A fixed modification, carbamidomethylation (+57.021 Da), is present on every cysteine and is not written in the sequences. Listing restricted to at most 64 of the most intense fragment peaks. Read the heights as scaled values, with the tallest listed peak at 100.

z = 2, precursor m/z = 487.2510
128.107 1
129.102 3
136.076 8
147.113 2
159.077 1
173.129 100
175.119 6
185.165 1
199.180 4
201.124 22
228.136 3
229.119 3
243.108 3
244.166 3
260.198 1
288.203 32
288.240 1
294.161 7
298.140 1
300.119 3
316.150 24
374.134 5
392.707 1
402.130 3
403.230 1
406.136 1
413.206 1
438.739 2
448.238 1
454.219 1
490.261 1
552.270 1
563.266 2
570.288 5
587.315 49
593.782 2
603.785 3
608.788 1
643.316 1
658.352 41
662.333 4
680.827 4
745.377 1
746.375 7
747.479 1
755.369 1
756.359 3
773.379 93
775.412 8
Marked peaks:
* 173.129 = a2
* 175.119 = y1
* 201.124 = b2
* 229.119 = internal-ID
* 288.203 = y2
* 294.161 = y5++
* 298.140 = b3-H2O
* 300.119 = internal-PSD
* 316.150 = b3
* 403.230 = y3
* 413.206 = internal-PSDL
* 490.261 = y4
* 570.288 = y5-NH3
* 587.315 = y5
* 658.352 = y6
* 755.369 = y7-H2O
* 756.359 = y7-NH3
* 773.379 = y7
Top hit: SIDAPSDLR
Confidence: 99%
Also possible: -
Error: -0.2 ppm
Bond coverage: 7 of 8
Protein match: ADAM10 endopeptidase (LOC113500625, A0A7E5W9F3)
Protein positions: 53-61
Measured neutral mass: 972.487 Da

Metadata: The study covers Spodoptera frugiperda and Trichoplusia ni. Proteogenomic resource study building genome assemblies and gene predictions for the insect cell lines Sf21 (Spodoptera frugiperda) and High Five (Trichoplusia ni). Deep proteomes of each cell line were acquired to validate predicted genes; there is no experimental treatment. The sample: strain: High Five; material: cells; extract: tryptic peptides, high pH reversed-phase prefractionated; method: MaxQuant Andromeda peak list, HCD FTMS. The peptides come from proteins digested with trypsin. These are deconvoluted peaks, so an ion of higher charge, the precursor included, can appear at its 1+ m/z.